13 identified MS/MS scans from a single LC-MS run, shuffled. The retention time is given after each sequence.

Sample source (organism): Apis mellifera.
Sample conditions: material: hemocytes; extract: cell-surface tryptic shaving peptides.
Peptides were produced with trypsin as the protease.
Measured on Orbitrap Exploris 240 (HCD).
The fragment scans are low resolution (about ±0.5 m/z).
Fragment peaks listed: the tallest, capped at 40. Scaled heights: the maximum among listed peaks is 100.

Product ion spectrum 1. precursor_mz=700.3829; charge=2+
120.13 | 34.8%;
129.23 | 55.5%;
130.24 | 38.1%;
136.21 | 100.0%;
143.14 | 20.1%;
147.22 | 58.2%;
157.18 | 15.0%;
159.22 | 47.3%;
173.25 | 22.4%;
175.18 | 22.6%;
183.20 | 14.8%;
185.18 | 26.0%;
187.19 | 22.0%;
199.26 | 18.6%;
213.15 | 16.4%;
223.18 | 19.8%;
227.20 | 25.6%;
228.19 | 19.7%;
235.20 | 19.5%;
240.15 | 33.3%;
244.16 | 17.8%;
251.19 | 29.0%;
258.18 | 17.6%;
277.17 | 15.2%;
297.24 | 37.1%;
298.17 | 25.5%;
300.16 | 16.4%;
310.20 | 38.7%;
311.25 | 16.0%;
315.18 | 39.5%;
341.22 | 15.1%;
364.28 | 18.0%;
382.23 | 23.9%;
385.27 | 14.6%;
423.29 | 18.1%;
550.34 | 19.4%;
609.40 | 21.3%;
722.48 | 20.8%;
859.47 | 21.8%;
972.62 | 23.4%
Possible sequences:
  EQGILHLGELYK, almost certain
What each peak is:
  147.22 y1
  310.20 y2
  423.29 y3
  609.40 y5
  722.48 y6
  859.47 y7
  972.62 y8
  258.18 b2
  315.18 b3
  129.23 y1-H2O
  240.15 b2-H2O
  297.24 b3-H2O
  136.21 Y immonium
Eluted at 34.5 min

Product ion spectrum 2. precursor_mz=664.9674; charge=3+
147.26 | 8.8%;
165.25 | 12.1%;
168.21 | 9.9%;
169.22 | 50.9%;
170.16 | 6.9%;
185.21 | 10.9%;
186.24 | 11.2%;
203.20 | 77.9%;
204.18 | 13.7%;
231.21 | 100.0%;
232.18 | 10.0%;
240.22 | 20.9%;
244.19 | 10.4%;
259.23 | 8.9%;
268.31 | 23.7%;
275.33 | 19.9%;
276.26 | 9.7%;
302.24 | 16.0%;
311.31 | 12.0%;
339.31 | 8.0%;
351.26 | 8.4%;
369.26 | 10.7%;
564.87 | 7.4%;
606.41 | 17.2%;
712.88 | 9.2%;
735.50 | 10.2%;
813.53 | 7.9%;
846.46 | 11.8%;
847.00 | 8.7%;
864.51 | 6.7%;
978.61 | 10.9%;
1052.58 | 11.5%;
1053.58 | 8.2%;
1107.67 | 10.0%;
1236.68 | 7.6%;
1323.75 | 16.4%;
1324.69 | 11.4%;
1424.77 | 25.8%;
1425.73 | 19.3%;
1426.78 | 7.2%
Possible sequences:
  TEAPAVTSEENEESEDKK, almost certain
What each peak is:
  147.26 y1
  275.33 y2
  606.41 y5
  735.50 y6
  864.51 y7
  978.61 y8
  1107.67 y9
  1236.68 y10
  1323.75 y11
  1424.77 y12
  712.88 y12^2
  564.87 y15^3
  231.21 b2
  302.24 b3
  203.20 a2
  846.46 y15^2 or y7-H2O
  1324.69 y11 13C
  1425.73 y12 13C
Eluted at 9.4 min

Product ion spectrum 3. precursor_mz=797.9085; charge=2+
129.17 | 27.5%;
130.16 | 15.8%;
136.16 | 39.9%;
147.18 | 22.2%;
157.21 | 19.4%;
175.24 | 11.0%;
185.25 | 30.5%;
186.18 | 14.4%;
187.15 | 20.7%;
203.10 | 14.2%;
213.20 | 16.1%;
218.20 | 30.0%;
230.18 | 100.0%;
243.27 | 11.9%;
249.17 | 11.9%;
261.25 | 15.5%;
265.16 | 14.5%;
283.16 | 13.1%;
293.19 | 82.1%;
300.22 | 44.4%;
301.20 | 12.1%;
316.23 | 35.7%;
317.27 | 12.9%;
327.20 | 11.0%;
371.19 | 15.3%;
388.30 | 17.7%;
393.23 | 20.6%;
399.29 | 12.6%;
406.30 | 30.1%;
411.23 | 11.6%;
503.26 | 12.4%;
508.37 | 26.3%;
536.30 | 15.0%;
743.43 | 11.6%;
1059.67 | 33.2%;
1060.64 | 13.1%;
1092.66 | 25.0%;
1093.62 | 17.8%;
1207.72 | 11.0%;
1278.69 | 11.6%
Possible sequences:
  AIDVHPTDTAADAVAK, almost certain
What each peak is:
  147.18 y1
  218.20 y2
  317.27 y3
  388.30 y4
  503.26 y5
  1059.67 y11
  185.25 b2
  300.22 b3
  399.29 b4
  536.30 b5
  1092.66 b11
  1207.72 b12
  1278.69 b13
  129.17 y1-H2O
  283.16 b3-NH3
  157.21 a2
  508.37 a5
  371.19 a4 or y4-NH3
  1060.64 y11 13C
  1093.62 b11 13C
Eluted at 17.8 min

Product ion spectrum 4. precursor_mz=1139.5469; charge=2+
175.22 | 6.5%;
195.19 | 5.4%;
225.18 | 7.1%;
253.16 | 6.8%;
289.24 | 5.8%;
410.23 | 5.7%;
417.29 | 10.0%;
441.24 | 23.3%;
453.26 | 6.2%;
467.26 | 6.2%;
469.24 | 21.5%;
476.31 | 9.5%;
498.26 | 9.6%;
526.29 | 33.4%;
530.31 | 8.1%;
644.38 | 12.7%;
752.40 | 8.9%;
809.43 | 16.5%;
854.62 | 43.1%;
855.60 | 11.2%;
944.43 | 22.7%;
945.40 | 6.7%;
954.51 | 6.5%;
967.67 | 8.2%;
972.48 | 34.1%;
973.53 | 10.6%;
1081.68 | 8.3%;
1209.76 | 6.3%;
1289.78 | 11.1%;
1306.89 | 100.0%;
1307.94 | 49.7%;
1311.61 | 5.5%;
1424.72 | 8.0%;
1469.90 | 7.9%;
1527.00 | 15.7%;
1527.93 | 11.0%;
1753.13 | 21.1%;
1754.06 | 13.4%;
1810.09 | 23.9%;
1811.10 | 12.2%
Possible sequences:
  SEDHGPEGYPGANLPINIQNR, almost certain
What each peak is:
  175.22 y1
  289.24 y2
  417.29 y3
  530.31 y4
  644.38 y5
  854.62 y7
  967.67 y8
  1081.68 y9
  1209.76 y11
  1306.89 y12
  1469.90 y13
  1527.00 y14
  1753.13 y16
  1810.09 y17
  469.24 b4
  526.29 b5
  752.40 b7
  809.43 b8
  972.48 b9
  1311.61 b13
  1424.72 b14
  1289.78 y12-NH3
  954.51 b9-H2O
  441.24 a4
  498.26 a5
  944.43 a9
  855.60 y7 13C
  973.53 b9 13C
  1307.94 y12 13C
  1527.93 y14 13C
  1754.06 y16 13C
  1811.10 y17 13C
Eluted at 33.4 min

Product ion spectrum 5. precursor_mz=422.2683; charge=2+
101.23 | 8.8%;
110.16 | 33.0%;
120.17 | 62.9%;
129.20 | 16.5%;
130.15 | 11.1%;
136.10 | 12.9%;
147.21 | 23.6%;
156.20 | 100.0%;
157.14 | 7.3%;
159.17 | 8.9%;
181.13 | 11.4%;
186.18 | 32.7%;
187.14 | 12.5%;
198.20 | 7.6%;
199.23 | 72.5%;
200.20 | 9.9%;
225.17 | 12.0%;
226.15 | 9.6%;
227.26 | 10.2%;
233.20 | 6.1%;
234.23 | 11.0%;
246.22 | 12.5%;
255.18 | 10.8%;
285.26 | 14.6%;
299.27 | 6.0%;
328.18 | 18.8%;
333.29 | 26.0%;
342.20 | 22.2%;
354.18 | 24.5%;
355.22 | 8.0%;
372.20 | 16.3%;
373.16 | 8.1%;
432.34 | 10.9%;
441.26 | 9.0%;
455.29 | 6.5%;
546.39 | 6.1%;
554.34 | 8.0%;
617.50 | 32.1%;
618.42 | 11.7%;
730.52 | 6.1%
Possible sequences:
  LIANVSVK, almost certain
What each peak is:
  147.21 y1
  246.22 y2
  333.29 y3
  432.34 y4
  546.39 y5
  617.50 y6
  730.52 y7
  227.26 b2
  129.20 y1-H2O
  199.23 a2
  618.42 y6 13C
Eluted at 15.7 min

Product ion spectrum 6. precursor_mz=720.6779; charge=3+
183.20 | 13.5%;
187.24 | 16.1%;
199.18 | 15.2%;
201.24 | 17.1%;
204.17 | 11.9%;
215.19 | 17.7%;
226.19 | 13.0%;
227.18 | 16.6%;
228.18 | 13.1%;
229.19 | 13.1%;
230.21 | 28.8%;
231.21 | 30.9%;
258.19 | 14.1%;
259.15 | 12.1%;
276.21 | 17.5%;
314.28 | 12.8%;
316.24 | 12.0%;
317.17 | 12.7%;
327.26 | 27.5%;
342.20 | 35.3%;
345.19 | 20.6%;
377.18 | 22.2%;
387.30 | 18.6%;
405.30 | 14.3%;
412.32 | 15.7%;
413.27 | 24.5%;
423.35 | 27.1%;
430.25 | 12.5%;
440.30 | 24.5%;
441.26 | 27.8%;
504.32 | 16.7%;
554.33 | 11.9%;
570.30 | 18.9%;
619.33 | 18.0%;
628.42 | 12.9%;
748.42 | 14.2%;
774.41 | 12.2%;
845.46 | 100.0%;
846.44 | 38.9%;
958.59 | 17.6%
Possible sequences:
  ENTINSDLSDILPEDVEEK, almost certain
What each peak is:
  276.21 y2
  405.30 y3
  504.32 y4
  619.33 y5
  748.42 y6
  845.46 y7
  423.35 y7^2
  958.59 y8
  345.19 b3
  774.41 b7
  258.19 y2-H2O
  226.19 b2-H2O
  327.26 b3-H2O
  440.30 b4-H2O
  441.26 b4-NH3
  554.33 b5-H2O
  317.17 a3
  430.25 a4
  846.44 y7 13C
Eluted at 43.8 min

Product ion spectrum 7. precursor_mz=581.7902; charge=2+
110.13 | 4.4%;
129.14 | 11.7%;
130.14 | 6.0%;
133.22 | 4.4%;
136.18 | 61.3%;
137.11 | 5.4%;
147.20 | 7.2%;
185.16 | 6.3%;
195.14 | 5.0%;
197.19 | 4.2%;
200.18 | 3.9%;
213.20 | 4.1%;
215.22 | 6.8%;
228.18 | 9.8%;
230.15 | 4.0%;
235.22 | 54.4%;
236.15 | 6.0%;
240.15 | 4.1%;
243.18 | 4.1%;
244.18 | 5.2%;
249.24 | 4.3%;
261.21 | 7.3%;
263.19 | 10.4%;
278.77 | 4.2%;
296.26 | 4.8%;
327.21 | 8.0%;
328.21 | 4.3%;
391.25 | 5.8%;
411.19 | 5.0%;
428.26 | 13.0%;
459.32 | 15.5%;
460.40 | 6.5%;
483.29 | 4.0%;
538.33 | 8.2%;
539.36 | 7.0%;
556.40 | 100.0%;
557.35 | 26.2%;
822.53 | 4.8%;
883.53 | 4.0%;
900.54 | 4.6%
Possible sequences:
  YVQTDPPTNK, almost certain
What each peak is:
  147.20 y1
  261.21 y2
  459.32 y4
  556.40 y5
  278.77 y5^2
  900.54 y8
  263.19 b2
  391.25 b3
  129.14 y1-H2O
  243.18 y2-H2O
  244.18 y2-NH3
  538.33 y5-H2O
  883.53 y8-NH3
  235.22 a2
  460.40 y4 13C
  557.35 y5 13C
Eluted at 8.3 min

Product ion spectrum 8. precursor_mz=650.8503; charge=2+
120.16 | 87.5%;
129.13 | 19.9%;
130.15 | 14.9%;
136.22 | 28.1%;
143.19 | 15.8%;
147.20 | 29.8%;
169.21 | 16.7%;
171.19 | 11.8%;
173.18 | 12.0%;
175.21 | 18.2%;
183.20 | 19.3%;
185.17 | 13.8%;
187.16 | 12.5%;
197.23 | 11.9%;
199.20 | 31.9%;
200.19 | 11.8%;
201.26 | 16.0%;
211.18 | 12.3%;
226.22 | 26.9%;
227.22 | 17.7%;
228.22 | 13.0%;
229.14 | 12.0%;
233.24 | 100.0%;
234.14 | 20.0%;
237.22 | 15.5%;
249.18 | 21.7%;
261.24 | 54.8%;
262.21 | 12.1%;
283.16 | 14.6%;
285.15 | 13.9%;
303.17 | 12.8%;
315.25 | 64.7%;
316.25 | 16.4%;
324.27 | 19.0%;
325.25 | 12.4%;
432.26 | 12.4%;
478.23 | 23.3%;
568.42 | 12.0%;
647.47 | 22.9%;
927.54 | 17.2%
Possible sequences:
  IFISNTFYPAK, almost certain
What each peak is:
  147.20 y1
  315.25 y3
  478.23 y4
  927.54 y8
  261.24 b2
  129.13 y1-H2O
  201.26 y2-NH3
  233.24 a2
  120.16 F immonium
  136.22 Y immonium
Eluted at 34.8 min

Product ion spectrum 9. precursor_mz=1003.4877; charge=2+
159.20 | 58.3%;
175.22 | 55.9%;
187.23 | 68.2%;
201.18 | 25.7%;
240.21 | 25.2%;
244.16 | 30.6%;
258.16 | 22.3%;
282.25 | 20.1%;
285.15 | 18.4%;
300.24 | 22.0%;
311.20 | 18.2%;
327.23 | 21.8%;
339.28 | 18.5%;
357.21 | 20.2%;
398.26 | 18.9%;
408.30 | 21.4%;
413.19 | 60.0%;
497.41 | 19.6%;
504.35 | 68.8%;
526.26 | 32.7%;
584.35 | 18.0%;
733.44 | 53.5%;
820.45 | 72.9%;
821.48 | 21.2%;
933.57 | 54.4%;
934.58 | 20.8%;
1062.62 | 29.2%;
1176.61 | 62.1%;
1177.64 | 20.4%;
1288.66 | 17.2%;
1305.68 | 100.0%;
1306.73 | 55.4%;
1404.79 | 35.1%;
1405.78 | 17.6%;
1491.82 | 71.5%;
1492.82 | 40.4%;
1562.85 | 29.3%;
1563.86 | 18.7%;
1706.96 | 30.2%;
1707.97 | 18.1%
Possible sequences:
  SVLGSASVENELSGGDTVER, almost certain
What each peak is:
  175.22 y1
  504.35 y4
  733.44 y7
  820.45 y8
  933.57 y9
  1062.62 y10
  1176.61 y11
  1305.68 y12
  1404.79 y13
  1491.82 y14
  1562.85 y15
  1706.96 y17
  187.23 b2
  300.24 b3
  357.21 b4
  1288.66 y12-NH3
  282.25 b3-H2O
  339.28 b4-H2O
  497.41 b6-H2O
  584.35 b7-H2O
  159.20 a2
  821.48 y8 13C
  934.58 y9 13C
  1177.64 y11 13C
  1306.73 y12 13C
  1405.78 y13 13C
  1492.82 y14 13C
  1563.86 y15 13C
  1707.97 y17 13C
Eluted at 31.0 min

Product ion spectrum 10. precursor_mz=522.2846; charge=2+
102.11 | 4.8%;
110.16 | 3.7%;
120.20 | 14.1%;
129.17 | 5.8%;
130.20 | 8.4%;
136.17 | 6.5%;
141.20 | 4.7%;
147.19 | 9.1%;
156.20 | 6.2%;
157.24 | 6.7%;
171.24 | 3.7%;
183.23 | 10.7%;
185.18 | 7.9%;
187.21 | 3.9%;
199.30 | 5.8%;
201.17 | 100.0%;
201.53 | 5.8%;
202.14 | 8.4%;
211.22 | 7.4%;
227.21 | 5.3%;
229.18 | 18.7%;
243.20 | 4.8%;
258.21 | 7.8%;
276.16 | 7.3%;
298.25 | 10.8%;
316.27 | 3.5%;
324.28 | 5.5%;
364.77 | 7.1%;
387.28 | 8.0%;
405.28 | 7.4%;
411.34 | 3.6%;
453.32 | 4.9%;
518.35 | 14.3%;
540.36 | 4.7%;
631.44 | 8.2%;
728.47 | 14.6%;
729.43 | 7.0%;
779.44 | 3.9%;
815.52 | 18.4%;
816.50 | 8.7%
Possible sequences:
  DISPLLEEK, almost certain
What each peak is:
  147.19 y1
  276.16 y2
  405.28 y3
  518.35 y4
  631.44 y5
  728.47 y6
  364.77 y6^2
  815.52 y7
  229.18 b2
  129.17 y1-H2O
  130.20 y1-NH3
  258.21 y2-H2O
  387.28 y3-H2O
  211.22 b2-H2O
  298.25 b3-H2O
  201.17 a2
  729.43 y6 13C
  816.50 y7 13C
Eluted at 24.3 min

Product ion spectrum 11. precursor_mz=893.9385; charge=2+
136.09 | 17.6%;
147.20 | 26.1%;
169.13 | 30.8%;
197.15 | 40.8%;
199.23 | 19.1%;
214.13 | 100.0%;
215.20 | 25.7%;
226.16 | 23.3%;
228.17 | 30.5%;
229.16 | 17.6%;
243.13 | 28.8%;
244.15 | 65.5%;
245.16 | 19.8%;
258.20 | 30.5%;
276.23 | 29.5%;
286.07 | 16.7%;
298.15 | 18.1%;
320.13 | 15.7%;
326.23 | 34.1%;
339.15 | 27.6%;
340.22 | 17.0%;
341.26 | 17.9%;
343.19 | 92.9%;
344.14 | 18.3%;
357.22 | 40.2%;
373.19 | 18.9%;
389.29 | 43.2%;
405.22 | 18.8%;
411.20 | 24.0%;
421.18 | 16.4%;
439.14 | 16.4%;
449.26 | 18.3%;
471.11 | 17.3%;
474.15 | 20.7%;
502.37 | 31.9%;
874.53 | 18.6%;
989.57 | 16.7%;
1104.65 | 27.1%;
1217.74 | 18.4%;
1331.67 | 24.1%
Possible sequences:
  VNELNLDDNEELLEK, almost certain
What each peak is:
  147.20 y1
  276.23 y2
  389.29 y3
  502.37 y4
  874.53 y7
  989.57 y8
  1104.65 y9
  1217.74 y10
  1331.67 y11
  214.13 b2
  343.19 b3
  258.20 y2-H2O
  197.15 b2-NH3
  326.23 b3-NH3
  439.14 b4-NH3
Eluted at 33.6 min

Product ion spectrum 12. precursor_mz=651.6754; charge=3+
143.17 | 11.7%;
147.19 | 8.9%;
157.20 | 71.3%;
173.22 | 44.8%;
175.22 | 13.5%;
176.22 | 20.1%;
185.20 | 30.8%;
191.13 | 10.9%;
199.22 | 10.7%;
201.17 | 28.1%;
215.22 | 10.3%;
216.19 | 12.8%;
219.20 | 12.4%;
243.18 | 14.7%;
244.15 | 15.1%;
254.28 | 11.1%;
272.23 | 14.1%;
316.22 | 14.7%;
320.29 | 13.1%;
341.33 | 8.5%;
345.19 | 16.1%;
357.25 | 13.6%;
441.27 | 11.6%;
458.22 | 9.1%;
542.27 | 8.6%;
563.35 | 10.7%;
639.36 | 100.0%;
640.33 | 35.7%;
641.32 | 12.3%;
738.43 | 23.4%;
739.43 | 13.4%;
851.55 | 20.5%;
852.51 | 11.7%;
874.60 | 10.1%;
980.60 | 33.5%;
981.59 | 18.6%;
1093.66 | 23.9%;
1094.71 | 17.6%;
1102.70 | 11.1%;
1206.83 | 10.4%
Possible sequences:
  ALSMTNELLELVPTHER, almost certain
What each peak is:
  175.22 y1
  441.27 y3
  542.27 y4
  639.36 y5
  320.29 y5^2
  738.43 y6
  851.55 y7
  980.60 y8
  1093.66 y9
  1206.83 y10
  185.20 b2
  272.23 b3
  1102.70 b10
  254.28 b3-H2O
  244.15 a3
  157.20 a2 or y1-H2O
  640.33 y5 13C
  739.43 y6 13C
  852.51 y7 13C
  981.59 y8 13C
  1094.71 y9 13C
Eluted at 49.0 min

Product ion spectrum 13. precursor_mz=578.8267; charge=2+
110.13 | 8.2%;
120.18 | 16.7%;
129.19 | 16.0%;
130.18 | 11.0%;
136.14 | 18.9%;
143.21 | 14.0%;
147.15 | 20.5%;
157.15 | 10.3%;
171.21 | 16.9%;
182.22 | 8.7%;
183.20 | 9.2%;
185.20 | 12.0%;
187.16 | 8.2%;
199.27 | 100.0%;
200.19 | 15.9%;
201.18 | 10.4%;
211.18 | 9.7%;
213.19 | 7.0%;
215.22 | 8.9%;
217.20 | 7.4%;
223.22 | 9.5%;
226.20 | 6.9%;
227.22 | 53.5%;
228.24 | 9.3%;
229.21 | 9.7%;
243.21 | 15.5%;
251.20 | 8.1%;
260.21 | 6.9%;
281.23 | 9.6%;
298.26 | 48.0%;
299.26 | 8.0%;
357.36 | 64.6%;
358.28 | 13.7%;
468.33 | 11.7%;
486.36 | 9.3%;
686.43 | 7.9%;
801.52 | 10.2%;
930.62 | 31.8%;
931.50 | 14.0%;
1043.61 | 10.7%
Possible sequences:
  IIEDTVEPLK, almost certain
What each peak is:
  147.15 y1
  260.21 y2
  357.36 y3
  486.36 y4
  686.43 y6
  801.52 y7
  930.62 y8
  1043.61 y9
  227.22 b2
  129.19 y1-H2O
  243.21 y2-NH3
  468.33 y4-H2O
  199.27 a2
  358.28 y3 13C
  931.50 y8 13C
Eluted at 21.6 min